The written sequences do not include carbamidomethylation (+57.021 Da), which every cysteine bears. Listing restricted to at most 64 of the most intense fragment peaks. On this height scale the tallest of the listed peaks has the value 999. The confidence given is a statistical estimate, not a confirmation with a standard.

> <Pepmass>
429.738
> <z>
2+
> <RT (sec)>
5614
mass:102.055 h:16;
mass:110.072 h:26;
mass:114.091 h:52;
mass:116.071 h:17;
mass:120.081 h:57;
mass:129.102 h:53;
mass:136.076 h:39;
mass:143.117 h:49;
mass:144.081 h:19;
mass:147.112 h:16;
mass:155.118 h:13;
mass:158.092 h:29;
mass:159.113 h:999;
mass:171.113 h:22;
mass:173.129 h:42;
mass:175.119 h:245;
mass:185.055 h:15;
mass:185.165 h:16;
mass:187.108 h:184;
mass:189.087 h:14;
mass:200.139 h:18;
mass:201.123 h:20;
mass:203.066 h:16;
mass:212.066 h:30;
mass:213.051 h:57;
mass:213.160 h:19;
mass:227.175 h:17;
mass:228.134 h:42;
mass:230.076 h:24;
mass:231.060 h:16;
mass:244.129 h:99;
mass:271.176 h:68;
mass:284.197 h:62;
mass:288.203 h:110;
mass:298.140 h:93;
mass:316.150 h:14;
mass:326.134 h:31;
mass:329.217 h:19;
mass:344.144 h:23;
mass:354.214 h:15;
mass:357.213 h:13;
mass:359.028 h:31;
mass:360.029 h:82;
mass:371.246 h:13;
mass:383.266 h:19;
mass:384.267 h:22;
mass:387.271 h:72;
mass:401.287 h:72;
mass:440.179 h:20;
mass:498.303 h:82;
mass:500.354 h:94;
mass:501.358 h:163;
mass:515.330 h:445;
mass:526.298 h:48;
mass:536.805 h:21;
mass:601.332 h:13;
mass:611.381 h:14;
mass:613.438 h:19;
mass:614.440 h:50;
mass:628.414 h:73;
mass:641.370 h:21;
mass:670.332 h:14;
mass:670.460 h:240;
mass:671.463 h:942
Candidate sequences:
- [Formyl]-DSINLLR	probable
Molecular formula: C36H63N11O13
Calculated monoisotopic mass: 857.4607 Da
Matched intensity: 25%
Protein match: Low-density lipoprotein receptor-related protein 2 (Lrp2, A2ARV4)
Precursor neutral mass: 857.461 Da
Stretches of unproven order: D1-S2
Peak assignments: 175.119 (y1+), 288.203 (y2+), 401.287 (y3+), 515.330 (y4+), 628.414 (y5+), 231.060 (b2+), 344.144 (b3+), 158.092 (y1-NH3+), 271.176 (y2-NH3+), 498.303 (y4-NH3+), 611.381 (y5-NH3+), 213.051 (b2-H2O+), 326.134 (b3-H2O+), 440.179 (b4-H2O+), 203.066 (a2+), 316.150 (a3+)

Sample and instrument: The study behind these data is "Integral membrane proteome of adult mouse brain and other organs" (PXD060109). Derived from Mus musculus. Proteolysis was carried out with trypsin.